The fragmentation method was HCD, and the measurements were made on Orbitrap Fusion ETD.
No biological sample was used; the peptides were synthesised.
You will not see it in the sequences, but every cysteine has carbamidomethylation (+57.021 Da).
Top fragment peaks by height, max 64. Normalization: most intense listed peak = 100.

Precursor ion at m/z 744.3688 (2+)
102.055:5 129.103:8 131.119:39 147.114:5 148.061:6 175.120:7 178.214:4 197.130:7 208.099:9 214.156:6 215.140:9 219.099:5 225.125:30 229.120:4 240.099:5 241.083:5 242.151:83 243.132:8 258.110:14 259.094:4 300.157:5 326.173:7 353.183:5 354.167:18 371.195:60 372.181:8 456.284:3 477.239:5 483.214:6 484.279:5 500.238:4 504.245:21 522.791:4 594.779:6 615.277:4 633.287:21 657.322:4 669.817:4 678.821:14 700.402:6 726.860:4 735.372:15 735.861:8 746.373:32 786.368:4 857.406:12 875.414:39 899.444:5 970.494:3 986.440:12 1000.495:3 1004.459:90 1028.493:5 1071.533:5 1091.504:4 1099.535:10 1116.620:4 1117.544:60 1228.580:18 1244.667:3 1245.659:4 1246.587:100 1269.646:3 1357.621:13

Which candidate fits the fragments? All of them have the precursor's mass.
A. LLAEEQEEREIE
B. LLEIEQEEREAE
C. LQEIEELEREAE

C; LQEIEELEREAE. Per candidate, the matched b and y ions number 1 for A, 5 for B and 13 for C.

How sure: 99%
What each peak is: imm(E) 102.055 | y1 148.061 | a2 214.156 | internal-EI-28 215.140 | y2 219.099 | b2-17 225.125 | internal-QE-18 240.099 | internal-EE-18 241.083 | b2 242.151 | internal-EI 243.132 | internal-QE 258.110 | internal-EE 259.094 | b3-18 353.183 | b3-17 354.167 | b3 371.195 | internal-EIE 372.181 | a4 456.284 | b4 484.279 | internal-QEIE 500.238 | y4 504.245 | y5-18 615.277 | y5 633.287 | y11-18^2+ 678.821 | parent-17^2+ 735.861 | y6 746.373 | y7-18 857.406 | y7 875.414 | y8-18 986.440 | y8 1004.459 | y9-18 1099.535 | y9 1117.544 | y10-18 1228.580 | y10 1246.587 | b10 1269.646 | y11-17 1357.621